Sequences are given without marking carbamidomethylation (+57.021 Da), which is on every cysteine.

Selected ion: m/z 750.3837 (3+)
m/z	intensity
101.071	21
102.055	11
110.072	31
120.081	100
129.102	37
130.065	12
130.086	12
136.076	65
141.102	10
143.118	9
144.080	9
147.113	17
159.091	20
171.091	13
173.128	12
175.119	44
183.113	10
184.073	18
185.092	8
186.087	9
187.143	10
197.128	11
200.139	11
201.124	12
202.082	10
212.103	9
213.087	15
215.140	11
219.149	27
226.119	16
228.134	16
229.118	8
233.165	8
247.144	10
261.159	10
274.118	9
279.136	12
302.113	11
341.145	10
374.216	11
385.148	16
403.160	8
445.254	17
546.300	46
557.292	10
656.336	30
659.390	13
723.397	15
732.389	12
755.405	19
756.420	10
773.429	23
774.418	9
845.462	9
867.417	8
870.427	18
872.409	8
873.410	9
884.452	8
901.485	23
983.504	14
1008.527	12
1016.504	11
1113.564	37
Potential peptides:
1. VFSNYLANLNPDQNLTAAQR (0.99)
Formula: C98H153N29O32; Monoisotopic mass: 2248.1236 Da; Precursor mass error: +2.5 ppm; Intensity explained: 57%
Ions assigned:
mz,ion
120.081,imm(F)
136.076,imm(Y)
546.300,y5
175.119,y1
1113.564,y10
219.149,a2
773.429,y7
901.485,y8
101.071,imm(Q)
755.405,y7-H2O
184.073,int. SN-H2O
445.254,y4
228.134,int. NL
213.087,int. PD
659.390,y6
200.139,int. NL-CO
374.216,y3
197.128,int. LT-H2O
1016.504,y9
215.140,int. LT
202.082,int. SN
557.292,y10 2+
187.143,int. LT-CO
247.144,b2
341.145,int. PDQ
212.103,int. NP
186.087,int. AN
185.092,int. PD-CO
884.452,y8-NH3

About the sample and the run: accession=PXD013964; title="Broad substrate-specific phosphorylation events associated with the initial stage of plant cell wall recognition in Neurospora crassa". The sample derives from Neurospora crassa. Digestion enzyme: trypsin. MS used: Q Exactive.